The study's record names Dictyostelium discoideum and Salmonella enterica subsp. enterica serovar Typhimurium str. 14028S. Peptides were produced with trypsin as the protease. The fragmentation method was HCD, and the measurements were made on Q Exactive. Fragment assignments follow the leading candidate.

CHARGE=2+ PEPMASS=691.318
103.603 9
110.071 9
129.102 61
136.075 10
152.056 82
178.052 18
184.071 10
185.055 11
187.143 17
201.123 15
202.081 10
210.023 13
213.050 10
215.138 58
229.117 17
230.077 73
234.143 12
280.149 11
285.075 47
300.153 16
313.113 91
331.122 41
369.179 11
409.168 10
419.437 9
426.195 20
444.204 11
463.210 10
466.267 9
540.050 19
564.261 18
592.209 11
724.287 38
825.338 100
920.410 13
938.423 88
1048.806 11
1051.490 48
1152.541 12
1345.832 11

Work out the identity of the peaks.
y2 +SK at 234.143, y4 +ND at 463.210, y5 +T at 564.261, y6 +C[+57.0215] at 724.287, y7 +T at 825.338, y8 +L at 938.423, y9 +L at 1051.490, y10 +T at 1152.541, b2 +ND at 230.077, b3 +T at 331.122, b4 +L at 444.204, y1-H2O at 129.102, y8-H2O at 920.410, b2-NH3 at 213.050, b3-H2O at 313.113, b4-H2O at 426.195, a2 at 202.081, internal TL-CO at 187.143, internal TL at 215.138

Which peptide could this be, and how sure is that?
  NDTLLTC[+57.0215]TNDSK	99%

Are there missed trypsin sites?
None present.

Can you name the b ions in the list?
b2, b3 and b4.

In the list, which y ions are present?
y2, y4, y5, y6, y7, y8, y9 and y10.

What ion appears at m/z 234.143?
That peak, m/z 234.143, is y2: the last 2 residues (SK), charge 1+.